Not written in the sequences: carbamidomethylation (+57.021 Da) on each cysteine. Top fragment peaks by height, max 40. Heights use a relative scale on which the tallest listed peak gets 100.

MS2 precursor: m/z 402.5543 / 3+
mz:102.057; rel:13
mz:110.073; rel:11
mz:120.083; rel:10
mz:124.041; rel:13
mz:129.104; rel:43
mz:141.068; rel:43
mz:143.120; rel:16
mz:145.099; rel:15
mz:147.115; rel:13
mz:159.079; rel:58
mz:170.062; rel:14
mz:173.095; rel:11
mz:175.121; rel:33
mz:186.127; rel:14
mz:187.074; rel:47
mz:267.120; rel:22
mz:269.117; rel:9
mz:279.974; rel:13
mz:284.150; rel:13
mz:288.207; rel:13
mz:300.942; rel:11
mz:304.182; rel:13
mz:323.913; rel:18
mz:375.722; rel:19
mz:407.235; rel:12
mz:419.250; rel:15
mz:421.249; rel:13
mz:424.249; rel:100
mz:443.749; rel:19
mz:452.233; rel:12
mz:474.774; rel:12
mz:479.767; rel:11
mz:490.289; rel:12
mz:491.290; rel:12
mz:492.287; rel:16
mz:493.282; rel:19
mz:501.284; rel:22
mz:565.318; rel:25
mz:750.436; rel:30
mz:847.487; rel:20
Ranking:
- GEATPGKLNYR [0.99]
Modifications: none | Theoretical neutral mass: 1204.6200 Da | Error: +17.4 ppm | Share of listed intensity explained: 52% | Protein: Phenylalanine--tRNA ligase beta subunit (pheT, A0A1D2L887) | Taxon: Brochothrix thermosphacta | Precursor neutral mass: 1204.641 Da
Peak annotations:
mz:102.057; rel:13; ann:imm. E
mz:110.073; rel:11; ann:unknown
mz:120.083; rel:10; ann:unknown
mz:124.041; rel:13; ann:unknown
mz:129.104; rel:43; ann:unknown
mz:141.068; rel:43; ann:unknown
mz:143.120; rel:16; ann:unknown
mz:145.099; rel:15; ann:int(AT-CO)
mz:147.115; rel:13; ann:unknown
mz:159.079; rel:58; ann:a2
mz:170.062; rel:14; ann:unknown
mz:173.095; rel:11; ann:int(AT)
mz:175.121; rel:33; ann:y1
mz:186.127; rel:14; ann:int(GK)
mz:187.074; rel:47; ann:b2
mz:267.120; rel:22; ann:unknown
mz:269.117; rel:9; ann:unknown
mz:279.974; rel:13; ann:unknown
mz:284.150; rel:13; ann:unknown
mz:288.207; rel:13; ann:unknown
mz:300.942; rel:11; ann:unknown
mz:304.182; rel:13; ann:unknown
mz:323.913; rel:18; ann:unknown
mz:375.722; rel:19; ann:y6^2
mz:407.235; rel:12; ann:unknown
mz:419.250; rel:15; ann:unknown
mz:421.249; rel:13; ann:unknown
mz:424.249; rel:100; ann:y7^2
mz:443.749; rel:19; ann:unknown
mz:452.233; rel:12; ann:y3
mz:474.774; rel:12; ann:y8^2
mz:479.767; rel:11; ann:unknown
mz:490.289; rel:12; ann:unknown
mz:491.290; rel:12; ann:unknown
mz:492.287; rel:16; ann:unknown
mz:493.282; rel:19; ann:unknown
mz:501.284; rel:22; ann:y9-H2O^2
mz:565.318; rel:25; ann:y4
mz:750.436; rel:30; ann:y6
mz:847.487; rel:20; ann:y7

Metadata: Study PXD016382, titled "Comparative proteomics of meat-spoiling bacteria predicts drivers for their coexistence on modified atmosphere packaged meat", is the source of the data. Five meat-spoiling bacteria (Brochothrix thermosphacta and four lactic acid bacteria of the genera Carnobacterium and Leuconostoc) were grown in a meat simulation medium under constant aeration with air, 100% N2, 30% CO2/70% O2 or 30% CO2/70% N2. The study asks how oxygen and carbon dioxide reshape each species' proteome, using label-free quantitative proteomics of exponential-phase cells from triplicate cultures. Protease for the digest: trypsin. The peptide ions were fragmented by HCD; the mass spectrometer was Q Exactive HF-X.